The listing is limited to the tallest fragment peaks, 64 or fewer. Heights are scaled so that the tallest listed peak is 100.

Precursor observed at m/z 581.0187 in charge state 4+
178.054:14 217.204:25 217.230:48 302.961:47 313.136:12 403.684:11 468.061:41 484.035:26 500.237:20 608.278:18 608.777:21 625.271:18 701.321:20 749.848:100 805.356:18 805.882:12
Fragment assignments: {"b5 2+": 313.136, "y12 3+": 500.237, "y9 2+": 608.278, "y9 2+ M+1": 608.777, "b5": 625.271, "y11 2+": 701.321, "y12 2+": 749.848, "b7-H2O": 805.356}
Leading candidate: ERDHSPTPSVFNSDEERYR
Confidence: possible

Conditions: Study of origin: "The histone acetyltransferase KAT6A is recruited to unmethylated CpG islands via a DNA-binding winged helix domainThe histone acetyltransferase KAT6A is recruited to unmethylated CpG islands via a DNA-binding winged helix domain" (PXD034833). The biological material was derived from Homo sapiens. Sample details: strain: HEK293; material: cells; extract: FLAG immunoprecipitation. Proteolysis: trypsin. Instrument = Q Exactive HF; fragmentation = HCD.